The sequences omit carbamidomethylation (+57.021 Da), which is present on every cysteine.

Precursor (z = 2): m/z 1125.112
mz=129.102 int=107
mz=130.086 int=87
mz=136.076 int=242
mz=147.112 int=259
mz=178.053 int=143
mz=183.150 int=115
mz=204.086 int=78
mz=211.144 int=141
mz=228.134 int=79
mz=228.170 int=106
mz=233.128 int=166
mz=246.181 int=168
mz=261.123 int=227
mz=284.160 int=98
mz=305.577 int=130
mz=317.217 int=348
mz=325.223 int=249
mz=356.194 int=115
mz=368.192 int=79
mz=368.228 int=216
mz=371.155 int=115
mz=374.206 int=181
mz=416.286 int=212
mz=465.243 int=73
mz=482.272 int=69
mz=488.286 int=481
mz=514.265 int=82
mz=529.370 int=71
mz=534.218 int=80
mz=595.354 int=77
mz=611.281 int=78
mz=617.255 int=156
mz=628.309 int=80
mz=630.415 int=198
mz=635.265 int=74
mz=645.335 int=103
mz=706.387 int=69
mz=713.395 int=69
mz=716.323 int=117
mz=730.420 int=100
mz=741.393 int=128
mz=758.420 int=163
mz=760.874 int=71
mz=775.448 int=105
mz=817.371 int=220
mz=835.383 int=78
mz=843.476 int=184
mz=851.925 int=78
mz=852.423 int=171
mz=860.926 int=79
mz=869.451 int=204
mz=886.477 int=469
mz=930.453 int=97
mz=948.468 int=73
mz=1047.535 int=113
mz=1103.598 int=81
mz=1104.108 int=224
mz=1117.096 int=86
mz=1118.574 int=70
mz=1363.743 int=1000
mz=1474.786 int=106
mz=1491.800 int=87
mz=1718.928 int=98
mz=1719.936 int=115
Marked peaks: 147.112 = y1, 246.181 = y2, 317.217 = y3, 416.286 = y4, 529.370 = y5, 630.415 = y6, 1363.743 = y13, 1491.800 = y14, 1718.928 = y16, 261.123 = b2, 374.206 = b3, 645.335 = b5, 758.420 = b6, 886.477 = b7, 760.874 = b13(2+), 860.926 = b15(2+), 129.102 = y1-H2O, 130.086 = y1-NH3, 228.170 = y2-H2O, 1474.786 = y14-NH3, 356.194 = b3-H2O, 514.265 = b4-NH3, 628.309 = b5-NH3, 741.393 = b6-NH3, 869.451 = b7-NH3, 851.925 = b15-H2O(2+), 852.423 = b15-NH3(2+), 233.128 = a2, 730.420 = a6, 183.150 = int PL-CO, 211.144 = int PL, 228.134 = int NL, 368.228 = int PLR[Deamidated], 371.155 = int PGSE, 482.272 = int PLR[Deamidated]N, 534.218 = int PGSEY, 595.354 = int PLR[Deamidated]NL, 635.265 = int PGSEYT, 136.076 = Imm-Y, 1719.936 = y16 iso1
Top hit: YPLR[Deamidated]NLQPGSEYTVTLVAVK - 90%
Explained intensity: 68% | Cleavages seen: 13 of 19 | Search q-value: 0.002 | Order taken from the database: Y1-P2, P8-T13

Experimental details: Origin (species): Mus musculus. Bone/cartilage: DTT/IAA, 4 M GuHCl, trypsin; plasma and cryomilled skin: urea/SDS extraction, methanol/chloroform precipitation, trypsin; C18 SPE. Nano-LC (50 cm EASY-Spray, 60 min gradient) on Orbitrap Fusion Lumos or Q Exactive HF. Experimental condition: treatment: pulsed SILAC heavy lysine diet. Proteolytic enzyme: trypsin. Fragmentation | HCD.